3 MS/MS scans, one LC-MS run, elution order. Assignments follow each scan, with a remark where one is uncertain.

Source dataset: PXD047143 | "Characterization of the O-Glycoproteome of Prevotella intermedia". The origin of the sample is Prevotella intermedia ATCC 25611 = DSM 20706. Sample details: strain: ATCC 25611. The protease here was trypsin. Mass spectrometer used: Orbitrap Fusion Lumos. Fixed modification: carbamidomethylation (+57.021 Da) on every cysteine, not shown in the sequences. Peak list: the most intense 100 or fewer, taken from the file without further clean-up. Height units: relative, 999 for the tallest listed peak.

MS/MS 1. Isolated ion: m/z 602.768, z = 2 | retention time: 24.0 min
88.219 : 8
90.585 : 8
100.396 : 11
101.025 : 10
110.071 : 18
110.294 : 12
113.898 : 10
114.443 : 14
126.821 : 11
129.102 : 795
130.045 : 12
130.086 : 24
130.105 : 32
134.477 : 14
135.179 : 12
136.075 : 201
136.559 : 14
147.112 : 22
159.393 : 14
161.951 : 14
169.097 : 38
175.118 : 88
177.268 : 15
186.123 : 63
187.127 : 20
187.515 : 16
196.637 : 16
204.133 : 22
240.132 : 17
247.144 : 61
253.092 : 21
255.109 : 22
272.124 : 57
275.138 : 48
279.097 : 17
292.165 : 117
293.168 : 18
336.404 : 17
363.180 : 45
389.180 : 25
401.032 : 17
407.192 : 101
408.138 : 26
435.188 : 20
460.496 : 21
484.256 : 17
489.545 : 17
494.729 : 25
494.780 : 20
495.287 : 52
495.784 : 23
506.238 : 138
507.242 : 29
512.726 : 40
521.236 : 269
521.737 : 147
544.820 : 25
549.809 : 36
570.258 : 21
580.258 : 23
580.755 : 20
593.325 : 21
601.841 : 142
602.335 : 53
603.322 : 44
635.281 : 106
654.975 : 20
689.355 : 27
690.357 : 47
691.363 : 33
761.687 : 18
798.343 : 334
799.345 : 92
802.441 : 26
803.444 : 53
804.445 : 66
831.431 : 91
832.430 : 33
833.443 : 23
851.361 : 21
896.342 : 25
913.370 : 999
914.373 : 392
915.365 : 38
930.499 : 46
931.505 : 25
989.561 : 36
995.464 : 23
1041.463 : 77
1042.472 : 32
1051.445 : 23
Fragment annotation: 175.12 (y1 +R), 363.18 (y3 +GM), 506.24 (y4 +E[+14.0157]), 635.28 (y5 +E), 798.34 (y6 +Y), 913.37 (y7 +D), 1041.46 (y8 +K), 521.24 (y8 2+), 292.17 (b2 +YK), 407.19 (b3 +D), 570.26 (b4 +Y), 896.34 (y7-NH3), 512.73 (y8-NH3 2+), 275.14 (b2-NH3), 389.18 (b3-H2O), 279.10 (internal DY), 408.14 (internal DYE), 136.08 (immonium Y), 293.17 (b2 iso1), 507.24 (y4 iso1), 521.74 (y8 2+ iso1), 799.35 (y6 iso1), 914.37 (y7 iso1), 1042.47 (y8 iso1)
Putative IDs:
#1 YKDYEE[+14.0157]GMR (90%)
Chemical formula: C52H77N13O18S | Theoretical neutral mass: 1203.5230 Da | Matched intensity: 56%

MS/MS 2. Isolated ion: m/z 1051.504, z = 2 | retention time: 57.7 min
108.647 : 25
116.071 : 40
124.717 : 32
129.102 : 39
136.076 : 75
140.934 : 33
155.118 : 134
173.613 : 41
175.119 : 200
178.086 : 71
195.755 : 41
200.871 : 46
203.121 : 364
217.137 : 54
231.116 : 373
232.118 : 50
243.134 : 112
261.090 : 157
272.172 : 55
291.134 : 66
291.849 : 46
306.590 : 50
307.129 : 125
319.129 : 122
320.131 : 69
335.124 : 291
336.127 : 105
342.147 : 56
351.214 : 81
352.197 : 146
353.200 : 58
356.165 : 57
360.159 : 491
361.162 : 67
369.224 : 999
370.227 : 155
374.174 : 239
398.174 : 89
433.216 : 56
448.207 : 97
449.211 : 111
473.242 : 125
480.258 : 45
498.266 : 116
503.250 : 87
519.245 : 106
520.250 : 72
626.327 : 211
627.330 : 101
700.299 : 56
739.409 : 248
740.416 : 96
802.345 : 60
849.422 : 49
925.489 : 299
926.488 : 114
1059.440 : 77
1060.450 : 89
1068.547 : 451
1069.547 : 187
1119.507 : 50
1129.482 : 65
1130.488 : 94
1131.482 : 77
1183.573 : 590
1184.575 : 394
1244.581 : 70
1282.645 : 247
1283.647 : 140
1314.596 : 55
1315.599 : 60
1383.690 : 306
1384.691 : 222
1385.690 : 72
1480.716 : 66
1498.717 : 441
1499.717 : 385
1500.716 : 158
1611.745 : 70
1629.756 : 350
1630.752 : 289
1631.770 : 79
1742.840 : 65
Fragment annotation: 175.12 (y1 +R), 272.17 (y2 +P), 369.22 (y3 +P), 498.27 (y4 +E), 626.33 (y5 +Q), 739.41 (y6 +I), 925.49 (y7 +W), 1068.55 (y8 +E[+14.0157]), 1183.57 (y9 +D), 1282.65 (y10 +V), 1383.69 (y11 +T), 1498.72 (y12 +D), 1629.76 (y13 +M), 1742.84 (y14 +L), 231.12 (b2 +VM), 360.16 (b3 +E), 473.24 (b4 +L), 351.21 (y3-H2O), 352.20 (y3-NH3), 480.26 (y4-H2O), 1480.72 (y12-H2O), 1611.75 (y13-H2O), 342.15 (b3-H2O), 802.35 (b7-H2O), 203.12 (a2), 243.13 (internal EL), 261.09 (internal ME), 356.17 (internal MEL-H2O), 374.17 (internal MEL), 232.12 (b2 iso1), 353.20 (y3-NH3 iso1), 361.16 (b3 iso1), 370.23 (y3 iso1), 627.33 (y5 iso1), 740.42 (y6 iso1), 926.49 (y7 iso1), 1069.55 (y8 iso1), 1184.58 (y9 iso1), 1283.65 (y10 iso1), 1384.69 (y11 iso1), 1385.69 (y11 iso2), 1499.72 (y12 iso1), 1500.72 (y12 iso2), 1630.75 (y13 iso1), 1631.77 (y13 iso2)
Putative IDs:
#1 VMELMDTVDE[+14.0157]WIQEPPR (90%)
Chemical formula: C92H144N22O30S2 | Theoretical neutral mass: 2100.9860 Da | Matched intensity: 77% | From protein: Elongation factor Tu (tuf, A0A2A6EK37) | Residues: 190-206

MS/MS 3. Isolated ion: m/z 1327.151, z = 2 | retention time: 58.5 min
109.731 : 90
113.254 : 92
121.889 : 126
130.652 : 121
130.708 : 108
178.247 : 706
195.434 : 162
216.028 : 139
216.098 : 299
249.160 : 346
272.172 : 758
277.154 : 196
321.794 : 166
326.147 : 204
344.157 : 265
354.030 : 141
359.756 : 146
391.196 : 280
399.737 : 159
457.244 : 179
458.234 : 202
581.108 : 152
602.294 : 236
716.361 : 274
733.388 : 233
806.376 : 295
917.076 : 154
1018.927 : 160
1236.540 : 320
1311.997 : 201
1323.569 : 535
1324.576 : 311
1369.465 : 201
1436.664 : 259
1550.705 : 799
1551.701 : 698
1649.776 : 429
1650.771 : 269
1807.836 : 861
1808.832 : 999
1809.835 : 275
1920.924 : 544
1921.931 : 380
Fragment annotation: 272.17 (y2 +PR), 458.23 (y4 +GE), 806.38 (y8), 1236.54 (y11 +N[-17.0265]WF), 1323.57 (y12 +S), 1436.66 (y13 +L), 1550.71 (y14 +N), 1649.78 (y15 +V), 1807.84 (y17 +GT), 1920.92 (y18 +L), 277.15 (b2 +YI), 391.20 (b3 +N), 733.39 (b6 +TQL), 602.29 (b5-H2O), 716.36 (b6-NH3), 249.16 (a2), 216.10 (internal NT), 326.15 (internal NTQ-H2O), 344.16 (internal NTQ), 1324.58 (y12 iso1), 1551.70 (y14 iso1), 1650.77 (y15 iso1), 1808.83 (y17 iso1), 1809.84 (y17 iso2), 1921.93 (y18 iso1)
Putative IDs:
#1 YINTQLLGTVNLSN[-17.0265]WFGGYAGEPR (70%)
#2 other (30%)